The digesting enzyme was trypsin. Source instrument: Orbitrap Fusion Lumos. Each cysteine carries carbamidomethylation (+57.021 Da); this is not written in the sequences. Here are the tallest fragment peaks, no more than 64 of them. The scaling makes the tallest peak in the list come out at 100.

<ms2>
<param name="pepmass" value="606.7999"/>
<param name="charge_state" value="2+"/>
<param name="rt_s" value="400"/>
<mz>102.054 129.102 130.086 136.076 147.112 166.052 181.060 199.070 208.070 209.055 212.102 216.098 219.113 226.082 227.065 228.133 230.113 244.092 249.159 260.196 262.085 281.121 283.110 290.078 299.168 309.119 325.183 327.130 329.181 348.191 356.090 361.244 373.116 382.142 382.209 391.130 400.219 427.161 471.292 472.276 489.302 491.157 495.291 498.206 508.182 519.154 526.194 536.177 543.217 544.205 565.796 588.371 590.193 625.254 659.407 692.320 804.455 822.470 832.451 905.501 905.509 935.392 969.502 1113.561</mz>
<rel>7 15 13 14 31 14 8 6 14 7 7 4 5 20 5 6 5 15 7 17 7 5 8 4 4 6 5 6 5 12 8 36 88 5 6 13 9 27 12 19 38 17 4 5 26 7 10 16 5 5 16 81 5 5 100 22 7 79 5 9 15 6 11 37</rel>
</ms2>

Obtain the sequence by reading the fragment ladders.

The 2+ precursor ion, m/z 606.7999, has neutral mass 1211.585 Da.

We read the y series from the C-terminus, starting from water plus a proton (19.018):
y1 147.112: +128.094 = K
y2 260.196: +113.084 = L/I
y3 361.244: +101.048 = T
y4 489.302: +128.058 = Q
y5 588.371: +99.069 = V
y6 659.407: +71.036 = A
y7 822.470: +163.063 = Y
y8 969.502: +147.032 = M(+15.99)
The last y ion falls 243.09 short of MH+, which corresponds to a gap (could be D + Q, or E + N, or G + W, in either order)

b ladder as read from the N-terminus, with a proton (1.007) as the base:
b2 244.092: +243.085 = a gap (could be D + Q, or E + N, or G + W, in either order)
b3 391.130: +147.038 = M(+15.99)

The steps fix [243.085]M[+15.9949]YAVQTLK, where a mass stands for residues that they leave open. L = Leu or Ile.

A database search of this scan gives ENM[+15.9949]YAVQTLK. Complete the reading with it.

Gap 243.085 -> EN (243.086)
Its calculated mass is 1211.586 Da, and the precursor gives 1211.585.

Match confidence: very high
Peaks accounted for: y1 at 147.112, y2 at 260.196, y3 at 361.244, y4 at 489.302, y5 at 588.371, y6 at 659.407, y7 at 822.470, y8 at 969.502, b2 at 244.092, b3 at 391.130, y1-H2O at 129.102, y1-NH3 at 130.086, y4-H2O at 471.292, y4-NH3 at 472.276, y7-H2O at 804.455, y8-CH4SO at 905.509, b2-H2O at 226.082, b2-NH3 at 227.065, b3-CH4SO at 327.130, b3-H2O at 373.116, b4-H2O at 536.177, b8-H2O at 935.392, a1 at 102.054, a2 at 216.098, int. QT-H2O at 212.102, int. VQ at 228.133, int. QT at 230.113, int. NM[+15.9949] at 262.085, int. VQT at 329.181, int. M[+15.9949]YA at 382.142, int. AVQT at 400.219, imm Y at 136.076